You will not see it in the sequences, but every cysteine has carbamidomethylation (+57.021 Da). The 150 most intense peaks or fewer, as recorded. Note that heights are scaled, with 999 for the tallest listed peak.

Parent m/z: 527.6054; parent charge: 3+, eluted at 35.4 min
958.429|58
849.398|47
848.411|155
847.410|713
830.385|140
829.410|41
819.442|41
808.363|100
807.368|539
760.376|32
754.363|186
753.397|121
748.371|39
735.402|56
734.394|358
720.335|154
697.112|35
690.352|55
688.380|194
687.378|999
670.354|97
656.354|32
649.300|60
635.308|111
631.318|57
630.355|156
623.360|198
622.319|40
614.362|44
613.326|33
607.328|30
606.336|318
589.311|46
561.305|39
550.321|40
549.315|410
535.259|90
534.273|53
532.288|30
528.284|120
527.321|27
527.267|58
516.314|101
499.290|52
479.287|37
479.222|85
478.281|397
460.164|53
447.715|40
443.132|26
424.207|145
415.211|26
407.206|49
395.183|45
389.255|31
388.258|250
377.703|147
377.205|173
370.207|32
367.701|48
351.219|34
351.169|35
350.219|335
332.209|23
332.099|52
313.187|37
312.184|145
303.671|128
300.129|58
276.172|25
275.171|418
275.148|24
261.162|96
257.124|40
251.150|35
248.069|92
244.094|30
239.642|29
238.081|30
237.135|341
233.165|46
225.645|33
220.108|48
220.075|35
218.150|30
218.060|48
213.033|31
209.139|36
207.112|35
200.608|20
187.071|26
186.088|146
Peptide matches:
  VHLQAGQCGNQIGAK - 0.50
  VHIQAGQCGNQIGAK - 0.50
Precursor neutral mass: 1579.794 Da
Peak assignments (best match):
internal GQ 186.088
a2 209.139
internal CG 218.060
y2 218.150
b2 237.135
b4²⁺ 239.642
internal HL 251.150
internal QAG 257.124
y3 275.171
y3 isotope 276.172
internal GNQ 300.129
b6²⁺ 303.671
internal LQA 313.187
b3-H2O 332.209
b3 350.219
b3 isotope 351.219
b7²⁺ 367.701
internal LQAG 370.207
y4 388.258
y8²⁺ 424.207
b8²⁺ 447.715
internal QCGN 460.164
b4 478.281
b4 isotope 479.287
y5-NH3 499.290
y5 516.314
b5-NH3 532.288
b5 549.315
b5 isotope 550.321
b6-NH3 589.311
b6 606.336
y6-NH3 613.326
y6 630.355
y7-NH3 670.354
y7 687.378
y7 isotope 688.380
b7 734.394
b7 isotope 735.402
y8-NH3 830.385
y8 847.410
y8 isotope 848.411

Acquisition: Sampled organism(s): Homo sapiens. Conditions of this sample: material: cell lysate tryptic digest; method: 1D RP UHPLC-MS/MS, 600 min gradient. Precursor fragmentation: HCD.